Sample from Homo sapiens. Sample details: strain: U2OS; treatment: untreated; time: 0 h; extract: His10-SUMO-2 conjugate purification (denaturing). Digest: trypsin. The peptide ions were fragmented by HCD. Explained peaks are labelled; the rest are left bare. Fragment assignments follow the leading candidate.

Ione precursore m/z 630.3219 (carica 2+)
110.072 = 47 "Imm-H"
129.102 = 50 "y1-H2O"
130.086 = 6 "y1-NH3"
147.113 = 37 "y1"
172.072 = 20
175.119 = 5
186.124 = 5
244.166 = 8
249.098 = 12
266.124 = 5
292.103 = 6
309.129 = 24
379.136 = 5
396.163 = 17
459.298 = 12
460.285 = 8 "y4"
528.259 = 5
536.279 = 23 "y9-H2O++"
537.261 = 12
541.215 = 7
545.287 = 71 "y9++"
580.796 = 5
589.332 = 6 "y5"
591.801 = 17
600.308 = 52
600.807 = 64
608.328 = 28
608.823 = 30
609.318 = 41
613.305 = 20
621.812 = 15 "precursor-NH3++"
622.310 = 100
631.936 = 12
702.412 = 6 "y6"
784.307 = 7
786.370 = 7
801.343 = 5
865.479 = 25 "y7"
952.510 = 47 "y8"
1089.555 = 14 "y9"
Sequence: (ac)-QHSYIEQGKK
Reliability: 0.99
Modified residues: acetylation on the N-terminus
Formula: C55H86N16O18
Calculated mass: 1258.6306 Da
Bonds covered: 7 of 9
Order taken from the database: Q7-K9